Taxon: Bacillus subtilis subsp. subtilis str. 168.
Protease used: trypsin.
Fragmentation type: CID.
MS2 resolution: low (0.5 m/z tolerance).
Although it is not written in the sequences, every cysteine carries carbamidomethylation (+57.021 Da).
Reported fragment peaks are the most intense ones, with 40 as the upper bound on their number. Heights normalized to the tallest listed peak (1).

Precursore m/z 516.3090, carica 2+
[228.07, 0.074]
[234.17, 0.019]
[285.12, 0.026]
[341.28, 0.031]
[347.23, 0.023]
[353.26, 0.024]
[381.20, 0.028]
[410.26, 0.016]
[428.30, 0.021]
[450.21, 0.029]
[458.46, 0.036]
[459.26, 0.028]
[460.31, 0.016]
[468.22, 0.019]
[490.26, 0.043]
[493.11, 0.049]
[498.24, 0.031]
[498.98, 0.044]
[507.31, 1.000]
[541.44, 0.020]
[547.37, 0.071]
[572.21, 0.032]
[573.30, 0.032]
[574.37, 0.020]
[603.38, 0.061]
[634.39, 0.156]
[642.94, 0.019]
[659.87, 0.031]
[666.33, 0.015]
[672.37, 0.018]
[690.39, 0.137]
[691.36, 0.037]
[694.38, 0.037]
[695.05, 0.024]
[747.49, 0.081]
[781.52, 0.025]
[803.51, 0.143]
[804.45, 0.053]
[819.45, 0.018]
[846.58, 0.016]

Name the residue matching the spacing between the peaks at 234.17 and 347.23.
The observed gap, 113.06, agrees with the residue mass of leucine or isoleucine (L/I), 113.08.

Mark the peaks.
y2 234.17, y3 347.23, y5 547.37, y6 634.39, y7 747.49, b3 285.12, b6 572.21, b4-NH3 381.20, b8-NH3 781.52, precursor-H2O^2 507.31

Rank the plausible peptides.
QGVLSSILSK (confidence 99%)

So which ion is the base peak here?
The ion precursor-H2O^2 accounts for m/z 507.31: the whole peptide after loss of water.